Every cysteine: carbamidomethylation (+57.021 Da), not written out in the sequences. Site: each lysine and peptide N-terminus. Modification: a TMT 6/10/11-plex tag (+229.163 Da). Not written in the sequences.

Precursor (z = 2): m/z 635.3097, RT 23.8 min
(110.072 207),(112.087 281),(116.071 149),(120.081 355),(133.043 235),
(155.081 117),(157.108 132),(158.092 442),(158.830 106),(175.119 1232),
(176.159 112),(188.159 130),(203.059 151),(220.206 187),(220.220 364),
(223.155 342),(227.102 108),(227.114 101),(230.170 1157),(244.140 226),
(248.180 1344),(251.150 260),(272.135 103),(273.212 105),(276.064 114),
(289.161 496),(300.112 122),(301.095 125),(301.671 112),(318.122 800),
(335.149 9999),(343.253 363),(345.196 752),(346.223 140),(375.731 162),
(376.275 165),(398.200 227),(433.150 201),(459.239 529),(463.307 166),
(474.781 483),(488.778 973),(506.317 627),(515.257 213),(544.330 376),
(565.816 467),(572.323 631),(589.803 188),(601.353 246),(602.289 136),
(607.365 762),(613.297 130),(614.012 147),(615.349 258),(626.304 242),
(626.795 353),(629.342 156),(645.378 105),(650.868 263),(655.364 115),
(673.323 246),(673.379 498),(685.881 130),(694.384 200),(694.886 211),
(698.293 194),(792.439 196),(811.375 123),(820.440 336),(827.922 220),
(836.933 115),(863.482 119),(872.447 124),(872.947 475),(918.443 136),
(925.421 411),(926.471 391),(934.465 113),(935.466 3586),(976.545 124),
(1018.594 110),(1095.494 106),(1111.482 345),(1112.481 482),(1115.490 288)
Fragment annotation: y1 (175.119), y2 (335.149), y5 (698.293), y6 (811.375), y7 (925.421), b1 (345.196), b2 (459.239), b3 (572.323), b5 (820.440), b6 (935.466), b7 (1095.494), y1-H2O (157.108), y1-NH3 (158.092), y2-NH3 (318.122), y3-NH3 (433.150), b4-H2O (655.364), b6-NH3 (918.443), a3 (544.330), a5 (792.439), p-H2O 2+ (626.304), p-NH3 2+ (626.795), internal DC (276.064), immonium R-NH3 (112.087), immonium F (120.081), immonium C(cam) (133.043), intact tag (230.170)
Ranked matches: {"DNLTFDCR": 0.99}
Modifications: only the fixed ones
Calculated mass: 1268.6022 Da
Error: +2.1 ppm
Matched intensity: 60%
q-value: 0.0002
Measured neutral mass: 1268.605 Da
Residues the ladder does not order: T4-F5

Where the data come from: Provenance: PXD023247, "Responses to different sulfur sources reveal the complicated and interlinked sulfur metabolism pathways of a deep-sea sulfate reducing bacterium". Species of origin: Oceanidesulfovibrio marinus. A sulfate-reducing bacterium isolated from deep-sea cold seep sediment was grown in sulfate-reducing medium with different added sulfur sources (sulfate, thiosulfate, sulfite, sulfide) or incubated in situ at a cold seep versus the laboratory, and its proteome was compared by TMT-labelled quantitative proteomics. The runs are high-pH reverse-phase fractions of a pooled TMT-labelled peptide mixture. Sample conditions: run type: fraction series; strain: CS1; material: cells. Digestion enzyme: trypsin. The fragmentation method was HCD, and the measurements were made on Q Exactive Plus.